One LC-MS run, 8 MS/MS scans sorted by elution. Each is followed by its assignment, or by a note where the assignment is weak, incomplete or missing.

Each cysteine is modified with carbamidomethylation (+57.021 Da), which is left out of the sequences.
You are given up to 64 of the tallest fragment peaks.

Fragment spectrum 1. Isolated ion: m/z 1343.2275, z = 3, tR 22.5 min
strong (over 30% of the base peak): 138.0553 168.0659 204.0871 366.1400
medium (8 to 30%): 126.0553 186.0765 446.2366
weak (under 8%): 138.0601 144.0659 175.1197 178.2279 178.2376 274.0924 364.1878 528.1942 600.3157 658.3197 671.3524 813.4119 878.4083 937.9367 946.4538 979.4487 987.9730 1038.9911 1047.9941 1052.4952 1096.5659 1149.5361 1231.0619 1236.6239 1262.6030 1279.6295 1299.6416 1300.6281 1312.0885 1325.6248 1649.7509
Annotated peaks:
175.1197	y1
446.2366	y4
658.3197	y6
878.4083	y8
979.4487	y9
364.1878	b3
600.3157	b5
671.3524	b6
138.0553	ox HexNAc fragment
144.0659	ox HexNAc fragment
168.0659	ox HexNAc-2H2O
186.0765	ox HexNAc-H2O
204.0871	ox HexNAc
366.1400	ox HexHexNAc
528.1942	ox Hex2HexNAc
946.4538	Y0^2+
1047.9941	Y1^2+
1149.5361	Y2^2+
First choice: TVYVHANQTGYPDPSSR carrying about 2134 Da of N-glycan of unsettled composition, taking the precursor as the M+2 isotope peak (0.90)

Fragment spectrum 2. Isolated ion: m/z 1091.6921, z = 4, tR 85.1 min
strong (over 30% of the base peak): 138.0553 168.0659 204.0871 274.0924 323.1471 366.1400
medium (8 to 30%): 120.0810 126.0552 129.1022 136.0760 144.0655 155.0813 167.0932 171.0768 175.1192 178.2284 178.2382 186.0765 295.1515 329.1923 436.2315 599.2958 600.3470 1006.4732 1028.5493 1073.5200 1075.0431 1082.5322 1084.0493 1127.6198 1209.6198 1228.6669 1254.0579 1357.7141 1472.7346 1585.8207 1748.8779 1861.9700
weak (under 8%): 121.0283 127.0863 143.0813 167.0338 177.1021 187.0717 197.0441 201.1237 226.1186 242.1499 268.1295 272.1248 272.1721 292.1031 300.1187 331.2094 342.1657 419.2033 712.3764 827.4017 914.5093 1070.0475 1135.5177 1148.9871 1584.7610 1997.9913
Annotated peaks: -
First choice: no reliable match

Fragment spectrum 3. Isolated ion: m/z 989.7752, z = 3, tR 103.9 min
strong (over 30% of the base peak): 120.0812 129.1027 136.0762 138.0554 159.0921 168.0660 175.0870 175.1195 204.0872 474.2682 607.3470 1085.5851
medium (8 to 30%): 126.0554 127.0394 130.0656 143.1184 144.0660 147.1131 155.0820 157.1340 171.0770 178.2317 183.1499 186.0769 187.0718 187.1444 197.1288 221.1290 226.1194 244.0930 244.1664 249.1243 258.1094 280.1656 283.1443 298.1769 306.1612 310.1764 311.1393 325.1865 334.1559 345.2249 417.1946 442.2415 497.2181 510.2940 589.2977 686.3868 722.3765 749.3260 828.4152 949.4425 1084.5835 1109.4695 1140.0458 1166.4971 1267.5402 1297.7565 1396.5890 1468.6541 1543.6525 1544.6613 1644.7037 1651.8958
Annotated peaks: -
First choice: no reliable match

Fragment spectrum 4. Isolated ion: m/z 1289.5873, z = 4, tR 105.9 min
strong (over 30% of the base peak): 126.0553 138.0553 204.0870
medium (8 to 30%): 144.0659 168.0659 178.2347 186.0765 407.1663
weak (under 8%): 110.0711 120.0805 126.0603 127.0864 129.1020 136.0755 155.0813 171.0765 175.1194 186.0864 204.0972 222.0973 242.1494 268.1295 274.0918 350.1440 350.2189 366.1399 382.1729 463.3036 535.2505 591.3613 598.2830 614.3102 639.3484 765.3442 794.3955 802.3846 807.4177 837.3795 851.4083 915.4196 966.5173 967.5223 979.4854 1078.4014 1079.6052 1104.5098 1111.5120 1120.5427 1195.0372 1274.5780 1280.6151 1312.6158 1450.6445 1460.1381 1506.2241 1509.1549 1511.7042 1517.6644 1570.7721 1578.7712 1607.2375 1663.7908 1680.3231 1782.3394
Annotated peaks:
175.1194	y1
639.3484	y5
350.2189	b3
463.3036	b4
591.3613	b5
966.5173	b8
1079.6052	b9
138.0553	ox HexNAc fragment
144.0659	ox HexNAc fragment
168.0659	ox HexNAc-2H2O
186.0765	ox HexNAc-H2O
204.0870	ox HexNAc
366.1399	ox HexHexNAc
1120.5427	Y1^3+
1578.7712	Y0^2+
1680.3231	Y1^2+
186.0864	internal AN
242.1494	internal LQ
110.0711	immonium H
120.0805	immonium F
136.0755	immonium Y
967.5223	b8 isotope
First choice: VIHLQFNNIASITDDTFCKANDTSYIR carrying about 1997 Da of N-glycan of unsettled composition, taking the precursor as the M+2 isotope peak (0.90)

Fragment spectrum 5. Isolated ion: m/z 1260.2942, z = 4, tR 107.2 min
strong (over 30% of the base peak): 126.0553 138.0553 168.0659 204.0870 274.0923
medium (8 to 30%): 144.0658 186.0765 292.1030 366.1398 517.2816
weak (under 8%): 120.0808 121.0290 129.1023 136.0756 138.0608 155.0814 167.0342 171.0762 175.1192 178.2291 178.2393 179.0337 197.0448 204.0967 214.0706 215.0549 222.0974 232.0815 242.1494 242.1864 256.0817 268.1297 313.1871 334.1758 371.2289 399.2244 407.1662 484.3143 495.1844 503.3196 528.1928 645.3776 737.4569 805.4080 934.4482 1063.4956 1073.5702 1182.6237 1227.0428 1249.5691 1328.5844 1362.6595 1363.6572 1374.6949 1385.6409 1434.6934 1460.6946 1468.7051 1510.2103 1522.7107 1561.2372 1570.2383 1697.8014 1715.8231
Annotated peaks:
517.2816	y4
645.3776	y5
805.4080	y6
934.4482	y7
1063.4956	y8
1249.5691	y9
1362.6595	y10
1227.0428	y20^2+
242.1864	b2
371.2289	b3
484.3143	b4
737.4569	b7
129.1023	y1-H2O
138.0553	ox HexNAc fragment
144.0658	ox HexNAc fragment
168.0659	ox HexNAc-2H2O
186.0765	ox HexNAc-H2O
204.0870	ox HexNAc
366.1398	ox HexHexNAc
528.1928	ox Hex2HexNAc
1468.7051	Y0^2+
1570.2383	Y1^2+
155.0814	internal PG
1363.6572	y10 isotope
First choice: LKELPGVCNETMMALWEECKPCLK, glycosylated (about 2102 Da of glycan, composition uncertain) (0.90)

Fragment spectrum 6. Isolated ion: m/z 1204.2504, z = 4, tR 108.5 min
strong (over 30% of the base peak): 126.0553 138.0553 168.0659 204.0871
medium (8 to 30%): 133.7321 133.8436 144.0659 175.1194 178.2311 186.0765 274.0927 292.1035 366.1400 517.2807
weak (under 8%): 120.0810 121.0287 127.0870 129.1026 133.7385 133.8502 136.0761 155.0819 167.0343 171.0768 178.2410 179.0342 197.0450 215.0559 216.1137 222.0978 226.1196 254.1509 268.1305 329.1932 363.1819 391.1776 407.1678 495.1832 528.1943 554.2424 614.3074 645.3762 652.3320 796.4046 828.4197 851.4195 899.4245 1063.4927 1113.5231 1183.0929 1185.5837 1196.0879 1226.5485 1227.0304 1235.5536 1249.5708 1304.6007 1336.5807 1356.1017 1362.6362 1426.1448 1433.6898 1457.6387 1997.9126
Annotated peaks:
517.2807	y4
645.3762	y5
1063.4927	y8
1249.5708	y9
1433.6898	y11
129.1026	y1-H2O
138.0553	ox HexNAc fragment
144.0659	ox HexNAc fragment
168.0659	ox HexNAc-2H2O
186.0765	ox HexNAc-H2O
204.0871	ox HexNAc
366.1400	ox HexHexNAc
528.1943	ox Hex2HexNAc
1356.1017	Y0^2+
1457.6387	Y1^2+
127.0870	internal PG-CO
155.0819	internal PG
254.1509	internal PGV
First choice: ELPGVCNETM(+15.99)MALWEECKPCLK plus an N-glycan near 2102 Da; its composition is open, taking the precursor as the M+1 isotope peak (0.90)

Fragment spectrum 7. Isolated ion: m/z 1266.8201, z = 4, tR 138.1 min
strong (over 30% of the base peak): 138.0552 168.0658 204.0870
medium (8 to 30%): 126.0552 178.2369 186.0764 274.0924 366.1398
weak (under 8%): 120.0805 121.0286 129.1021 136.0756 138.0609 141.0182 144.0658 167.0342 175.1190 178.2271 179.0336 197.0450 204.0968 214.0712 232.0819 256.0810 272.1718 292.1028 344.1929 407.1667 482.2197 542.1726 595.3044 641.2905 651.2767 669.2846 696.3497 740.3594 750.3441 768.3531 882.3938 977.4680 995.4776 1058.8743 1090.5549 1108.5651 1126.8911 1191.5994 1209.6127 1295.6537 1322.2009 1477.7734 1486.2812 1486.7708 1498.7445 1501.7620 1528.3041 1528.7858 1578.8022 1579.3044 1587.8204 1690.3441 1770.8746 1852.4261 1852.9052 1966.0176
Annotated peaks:
175.1190	y1
482.2197	y3
595.3044	y4
696.3497	y5
1295.6537	y10
669.2846	b6
768.3531	b7
882.3938	b8
995.4776	b9
1108.5651	b10
1209.6127	b11
651.2767	b6-H2O
750.3441	b7-H2O
977.4680	b9-H2O
1090.5549	b10-H2O
1191.5994	b11-H2O
641.2905	a6
740.3594	a7
138.0552	ox HexNAc fragment
144.0658	ox HexNAc fragment
168.0658	ox HexNAc-2H2O
186.0764	ox HexNAc-H2O
204.0870	ox HexNAc
366.1398	ox HexHexNAc
1058.8743	Y1^3+
1486.2812	Y0^2+
1587.8204	Y1^2+
120.0805	immonium F
1486.7708	Y0^2+ isotope
First choice: ESVTDHVNLITPLEKPLQNFTLCFR, glycosylated (about 2093 Da of glycan, composition uncertain) (0.90)

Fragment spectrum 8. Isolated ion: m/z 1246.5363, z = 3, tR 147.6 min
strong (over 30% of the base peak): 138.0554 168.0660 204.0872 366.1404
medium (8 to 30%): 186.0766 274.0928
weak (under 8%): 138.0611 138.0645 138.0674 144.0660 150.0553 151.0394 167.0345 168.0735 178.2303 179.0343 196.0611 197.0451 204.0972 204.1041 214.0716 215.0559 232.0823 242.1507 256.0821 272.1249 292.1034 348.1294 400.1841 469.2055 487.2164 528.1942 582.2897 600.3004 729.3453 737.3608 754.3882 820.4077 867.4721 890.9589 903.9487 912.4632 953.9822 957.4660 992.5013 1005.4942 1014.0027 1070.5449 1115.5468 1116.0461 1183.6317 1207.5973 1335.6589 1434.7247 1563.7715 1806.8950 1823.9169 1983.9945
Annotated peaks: -
First choice: unknown

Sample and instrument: The sample was taken from Homo sapiens. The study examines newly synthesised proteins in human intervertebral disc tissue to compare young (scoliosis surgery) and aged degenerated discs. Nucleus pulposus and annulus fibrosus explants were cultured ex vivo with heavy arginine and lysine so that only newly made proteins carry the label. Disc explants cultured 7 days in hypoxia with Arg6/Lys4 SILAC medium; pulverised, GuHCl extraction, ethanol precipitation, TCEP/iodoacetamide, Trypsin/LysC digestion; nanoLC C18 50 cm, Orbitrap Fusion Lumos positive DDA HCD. Recorded for this sample: material: nucleus pulposus; treatment: ex vivo explant culture with heavy arginine and lysine in hypoxia (1% oxygen); time: 7 days; medium: arginine- and lysine-free alpha-MEM with 10% dialysed FBS, Arg6 and Lys4. The enzyme used for digestion was trypsin. MS2 spectra: HCD, acquired on Orbitrap Fusion Lumos.